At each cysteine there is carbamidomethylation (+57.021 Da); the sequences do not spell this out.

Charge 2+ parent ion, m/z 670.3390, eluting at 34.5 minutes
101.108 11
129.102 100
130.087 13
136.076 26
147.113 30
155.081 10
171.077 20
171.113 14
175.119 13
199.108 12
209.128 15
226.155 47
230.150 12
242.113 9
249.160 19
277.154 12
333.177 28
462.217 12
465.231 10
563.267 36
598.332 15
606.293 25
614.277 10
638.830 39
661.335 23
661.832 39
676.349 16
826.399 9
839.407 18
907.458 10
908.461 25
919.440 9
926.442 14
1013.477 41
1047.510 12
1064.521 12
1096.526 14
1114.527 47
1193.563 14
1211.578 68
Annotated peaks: 147.11 = y1 | 333.18 = y3 | 462.22 = y4 | 563.27 = y5 | 676.35 = y6 | 839.41 = y7 | 926.44 = y8 | 1013.48 = y9 | 1114.53 = y10 | 1211.58 = y11 | 606.29 = y11²⁺ | 226.16 = b2 | 1064.52 = b10 | 1193.56 = b11 | 129.10 = y1-H2O | 130.09 = y1-NH3 | 1096.53 = y10-H2O | 209.13 = b2-NH3 | 1047.51 = b10-NH3 | 101.11 = a1 | 661.34 = parent-H2O²⁺ | 661.83 = parent-NH3²⁺ | 171.11 = internal PT-CO | 199.11 = internal PT | 249.16 = internal YI-CO | 277.15 = internal YI | 465.23 = internal SYIT | 136.08 = Y immonium
Suggested sequence: KPTSSYITEGEK
Estimated probability: 0.99
Also possible: none found
Chemical formula: C58H94N14O22
Monoisotopic mass: 1338.6667 Da
Share of listed intensity explained: 80%
Cleavages seen: 11 of 11
From protein: Oxaloacetate tautomerase FAHD1, mitochondrial (DPMN_168173, A0A9D4IWZ7)
Precursor neutral mass: 1338.663 Da
Cleavage: one end was not made by the enzyme
Order not fixed by the main ion series: none

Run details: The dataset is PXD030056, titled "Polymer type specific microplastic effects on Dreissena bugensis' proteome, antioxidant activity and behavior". The sample was sourced from Dreissena rostriformis bugensis. Conditions of this sample: material: digestive gland. Proteins were proteolysed with trypsin. Spectrometer: Q Exactive HF-X.